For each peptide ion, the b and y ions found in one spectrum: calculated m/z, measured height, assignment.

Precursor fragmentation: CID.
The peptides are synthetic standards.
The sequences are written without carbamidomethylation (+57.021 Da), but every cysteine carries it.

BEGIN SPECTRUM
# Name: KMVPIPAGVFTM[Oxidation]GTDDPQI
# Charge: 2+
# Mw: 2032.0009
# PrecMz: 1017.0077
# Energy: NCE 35
MZ;rel. int. (%);Annotation
357.213;37;y3
359.211;11;b3
456.264;1;b4
472.240;10;y4
520.802;2;b10(2+)
569.348;95;b5
571.326;6;b11(2+)
587.267;2;y5
666.401;2;b6
688.315;2;y6
737.438;18;b7
745.336;15;y7
781.391;4;b15(2+)
794.459;8;b8
838.905;5;b16(2+)
887.431;8;b17(2+)
892.372;14;y8
893.528;57;b9
951.460;64;b18(2+)
993.419;22;y9
1040.596;23;b10
1140.488;33;y10
1141.644;28;b11
1239.556;4;y11
1288.679;21;b12
1296.578;15;y12
1345.701;2;b13
1367.615;2;y13
1446.748;12;b14
1464.667;100;y14
1561.775;16;b15
1577.752;1;y15
1674.804;23;y16
1676.802;72;b16
1773.855;2;b17
END SPECTRUM

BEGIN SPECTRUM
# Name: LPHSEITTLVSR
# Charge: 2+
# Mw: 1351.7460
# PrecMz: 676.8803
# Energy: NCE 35
MZ;rel. int. (%);Annotation
348.203;1;b3
474.303;2;y4
546.308;1;b10(2+)
564.278;2;b5
571.812;100;y10(2+)
575.351;17;y5
620.338;8;y11(2+)
789.483;3;y7
918.525;4;y8
1005.557;7;y9
1142.616;2;y10
END SPECTRUM

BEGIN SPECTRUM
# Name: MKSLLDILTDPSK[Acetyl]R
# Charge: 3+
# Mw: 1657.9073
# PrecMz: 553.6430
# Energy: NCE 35
MZ;rel. int. (%);Annotation
216.632;3;y3(2+)
260.143;5;b2
265.158;29;y4(2+)
322.672;11;y5(2+)
345.224;2;y2
373.196;19;y6(2+)
401.231;6;b7(2+)
429.738;17;y7(2+)
432.257;8;y3
457.773;34;b8(2+)
460.259;3;b4
486.280;4;y8(2+)
508.296;29;b9(2+)
529.309;100;y4
543.793;6;y9(2+)
565.810;43;b10(2+)
573.343;12;b5
600.335;2;y10(2+)
614.336;2;b11(2+)
644.336;41;y5
657.852;1;b12(2+)
688.370;13;b6
700.393;3;y12(2+)
742.905;4;b13(2+)
745.384;57;y6
764.441;2;y13(2+)
801.454;26;b7
858.468;6;y7
914.538;18;b8
1015.586;6;b9
1130.613;10;b10
END SPECTRUM

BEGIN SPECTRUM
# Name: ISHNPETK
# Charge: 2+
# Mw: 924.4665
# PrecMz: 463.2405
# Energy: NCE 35
MZ;rel. int. (%);Annotation
147.113;2;y1
201.123;4;b2
248.160;27;y2
338.182;6;b3
363.182;100;y6(2+)
390.188;2;b7(2+)
406.698;46;y7(2+)
452.225;14;b4
474.256;14;y4
588.299;20;y5
678.321;25;b6
725.358;14;y6
779.368;4;b7
812.390;5;y7
END SPECTRUM

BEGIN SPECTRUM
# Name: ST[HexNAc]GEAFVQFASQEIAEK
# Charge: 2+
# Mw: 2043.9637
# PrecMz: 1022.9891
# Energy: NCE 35
MZ;rel. int. (%);Annotation
347.193;27;y3
438.227;2;y8(2+)
460.277;29;y4
589.319;30;y5
717.378;17;y6
734.378;3;y13(2+)
796.336;3;b6
804.410;60;y7
827.410;2;y15(2+)
875.447;52;y8
895.404;4;b7
979.473;32;y16(2+)
1150.574;100;y10
1249.642;47;y11
1396.711;36;y12
1456.659;3;b12
1467.748;21;y13
1653.812;3;y15
END SPECTRUM

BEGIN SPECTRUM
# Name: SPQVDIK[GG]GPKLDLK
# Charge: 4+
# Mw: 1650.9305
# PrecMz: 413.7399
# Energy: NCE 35
MZ;rel. int. (%);Annotation
147.113;3;y1
185.092;5;b2
244.658;2;y4(2+)
260.197;62;y2
308.705;19;y5(2+)
313.151;14;b3
338.210;5;y8(3+)
357.231;16;y6(2+)
375.905;18;y9(3+)
385.742;31;y7(2+)
388.884;1;b10(3+)
426.579;4;b11(3+)
441.738;4;b7(2+)
447.270;8;y11(3+)
464.921;100;b12(3+)
470.248;1;b8(2+)
488.308;1;y4
489.956;10;y12(3+)
502.616;1;b13(3+)
506.811;20;y8(2+)
518.775;21;b9(2+)
522.307;24;y13(3+)
527.246;22;b5
563.353;14;y9(2+)
582.822;2;b10(2+)
620.867;5;y10(2+)
639.364;10;b11(2+)
640.330;12;b6
670.401;1;y11(2+)
696.878;4;b12(2+)
753.420;4;b13(2+)
END SPECTRUM

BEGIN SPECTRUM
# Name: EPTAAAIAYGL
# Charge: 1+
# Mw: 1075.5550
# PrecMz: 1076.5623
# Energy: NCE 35
MZ;rel. int. (%);Annotation
470.225;2;b5
536.308;2;y5
541.262;11;b6
607.345;1;y6
654.346;29;b7
678.382;2;y7
725.383;39;b8
850.467;2;y9
888.446;100;b9
945.468;42;b10
947.520;1;y10
END SPECTRUM